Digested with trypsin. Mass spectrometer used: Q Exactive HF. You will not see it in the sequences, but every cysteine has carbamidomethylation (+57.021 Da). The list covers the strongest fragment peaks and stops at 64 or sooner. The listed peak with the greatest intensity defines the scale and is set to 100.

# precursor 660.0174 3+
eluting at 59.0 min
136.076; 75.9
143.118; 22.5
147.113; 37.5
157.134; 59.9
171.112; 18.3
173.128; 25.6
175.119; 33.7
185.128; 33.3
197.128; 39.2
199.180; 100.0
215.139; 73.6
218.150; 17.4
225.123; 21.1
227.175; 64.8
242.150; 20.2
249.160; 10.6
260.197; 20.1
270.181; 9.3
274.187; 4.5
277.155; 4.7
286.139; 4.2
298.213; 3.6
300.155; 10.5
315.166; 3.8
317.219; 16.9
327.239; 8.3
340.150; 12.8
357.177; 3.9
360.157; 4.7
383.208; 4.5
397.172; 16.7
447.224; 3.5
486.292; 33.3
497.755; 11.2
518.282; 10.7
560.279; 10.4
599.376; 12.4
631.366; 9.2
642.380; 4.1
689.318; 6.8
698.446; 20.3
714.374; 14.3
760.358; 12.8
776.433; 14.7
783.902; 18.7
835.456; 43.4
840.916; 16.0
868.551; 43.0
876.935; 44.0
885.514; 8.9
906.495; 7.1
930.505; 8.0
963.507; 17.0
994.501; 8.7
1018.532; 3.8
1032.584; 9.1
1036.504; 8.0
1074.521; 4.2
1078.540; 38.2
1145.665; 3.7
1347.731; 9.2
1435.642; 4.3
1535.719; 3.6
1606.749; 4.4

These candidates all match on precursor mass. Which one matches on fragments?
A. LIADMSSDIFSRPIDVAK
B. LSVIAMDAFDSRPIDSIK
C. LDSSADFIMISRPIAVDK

LIADMSSDIFSRPIDVAK, choice A. b and y ions matched: 11 for A, 2 for B and 3 for C.

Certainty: almost certain, 99%
Peak identities: 147.113 y1, 218.150 y2, 317.219 y3, 642.380 y6, 885.514 y8, 1032.584 y9, 1145.665 y10, 1347.731 y12, 840.916 y15^2, 227.175 b2, 298.213 b3, 199.180 a2, 286.139 DVA internal, 300.155 IAD internal